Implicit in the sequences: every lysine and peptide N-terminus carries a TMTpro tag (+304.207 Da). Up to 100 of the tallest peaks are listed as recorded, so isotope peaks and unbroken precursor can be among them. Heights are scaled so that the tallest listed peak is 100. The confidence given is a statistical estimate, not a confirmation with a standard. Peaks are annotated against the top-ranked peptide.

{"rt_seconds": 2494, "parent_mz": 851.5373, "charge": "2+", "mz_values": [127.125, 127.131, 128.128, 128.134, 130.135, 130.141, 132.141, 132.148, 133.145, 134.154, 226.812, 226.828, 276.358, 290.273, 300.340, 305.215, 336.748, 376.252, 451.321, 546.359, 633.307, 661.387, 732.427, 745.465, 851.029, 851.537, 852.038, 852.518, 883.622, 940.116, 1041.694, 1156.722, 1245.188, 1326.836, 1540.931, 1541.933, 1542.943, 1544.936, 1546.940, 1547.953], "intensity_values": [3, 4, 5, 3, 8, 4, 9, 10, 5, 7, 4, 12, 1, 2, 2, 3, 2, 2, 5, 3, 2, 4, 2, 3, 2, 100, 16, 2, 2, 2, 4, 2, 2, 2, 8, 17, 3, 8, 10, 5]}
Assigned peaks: y1 at 451.321, y2 at 883.622, y4 at 1041.694, y5 at 1156.722, y7 at 1326.836, b1 at 376.252, b3 at 546.359, b4 at 661.387, b5 at 732.427, precursor(2+) at 851.537, tag ion at 305.215, reporter at 127.125, reporter at 127.131, reporter at 128.128, reporter at 128.134, reporter at 130.135, reporter at 130.141, reporter at 132.141, reporter at 132.148, reporter at 133.145, reporter at 134.154, precursor(2+) iso1 at 852.038
Possible sequences:
#1 AAVDASKK (confidence 0.99)
Modifications: only the fixed ones
Formula: C57[13C]21H135N13[15N]6O21
Calculated monoisotopic mass: 1701.0607 Da
Mass error: -0.4 ppm
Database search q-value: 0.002
From protein: Uncharacterized protein (Bd2697, Q6MJS2)
Residues whose order the peaks leave open: A2-V3

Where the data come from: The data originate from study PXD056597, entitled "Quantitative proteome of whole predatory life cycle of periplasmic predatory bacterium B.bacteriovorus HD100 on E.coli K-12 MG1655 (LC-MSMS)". Material from Bdellovibrio bacteriovorus HD100 was analysed. Sample details: strain: HD100 and K-12 MG1655; material: cell pellet; genotype: wild type; medium: Ca/HEPES buffer. For digestion, trypsin was used. For these measurements the instrument was Orbitrap Fusion Lumos.